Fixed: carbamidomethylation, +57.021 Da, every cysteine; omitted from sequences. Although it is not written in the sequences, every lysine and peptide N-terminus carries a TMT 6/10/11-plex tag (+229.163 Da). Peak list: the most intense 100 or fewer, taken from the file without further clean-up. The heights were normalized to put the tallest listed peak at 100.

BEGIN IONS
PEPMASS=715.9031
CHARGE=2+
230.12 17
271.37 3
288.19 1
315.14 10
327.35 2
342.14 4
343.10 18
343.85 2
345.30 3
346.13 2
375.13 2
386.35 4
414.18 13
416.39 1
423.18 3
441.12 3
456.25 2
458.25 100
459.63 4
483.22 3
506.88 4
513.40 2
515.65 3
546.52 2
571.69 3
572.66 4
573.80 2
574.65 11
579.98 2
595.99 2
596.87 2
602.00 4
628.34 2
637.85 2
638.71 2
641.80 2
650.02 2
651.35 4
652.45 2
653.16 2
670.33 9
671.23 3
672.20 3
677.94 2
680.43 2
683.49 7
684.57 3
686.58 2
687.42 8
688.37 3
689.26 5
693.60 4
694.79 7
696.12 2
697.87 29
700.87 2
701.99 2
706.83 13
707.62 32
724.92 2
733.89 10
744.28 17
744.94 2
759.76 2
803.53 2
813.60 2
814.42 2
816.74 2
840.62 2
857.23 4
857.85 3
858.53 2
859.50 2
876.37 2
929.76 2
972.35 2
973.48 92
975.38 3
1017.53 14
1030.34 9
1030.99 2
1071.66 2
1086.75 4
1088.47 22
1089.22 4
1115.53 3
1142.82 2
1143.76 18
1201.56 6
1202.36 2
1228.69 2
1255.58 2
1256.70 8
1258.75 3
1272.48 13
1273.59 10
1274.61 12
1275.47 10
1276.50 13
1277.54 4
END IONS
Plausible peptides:
1. LACLGNDGILR, confident, 99%
Modifications: only the fixed ones
Chemical formula: C58[13C]4H108N17[15N]O18S
Theoretical neutral mass: 1429.7914 Da
Precursor mass error: +0.2 ppm
Intensity explained: 51%
Bonds covered: 7 of 10
Source protein: Nucleoporin SEH1 (SEH1, P53011)
Taxon: Saccharomyces cerevisiae
Measured neutral mass: 1429.792 Da
Annotated peaks: 458.25 y4; 1017.53 y9; 1088.47 y10; 343.10 b1; 414.18 b2; 858.53 b6; 973.48 b7; 1030.34 b8; 1143.76 b9; 1256.70 b10; 315.14 a1; 386.35 a2; 1115.53 a9; 670.33 y6-NH3 or b4-NH3; 687.42 b4 or y6; 744.28 y7 or b5; 706.83 parent-H2O++

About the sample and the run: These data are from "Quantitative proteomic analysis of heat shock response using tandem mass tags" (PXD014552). organism=Saccharomyces cerevisiae. The sample: run type: fraction series; method: TMT 2-plex, multinotch SPS-MS3, Orbitrap Fusion; fraction: super-fraction 8. MS2 resolution: low (0.5 m/z tolerance).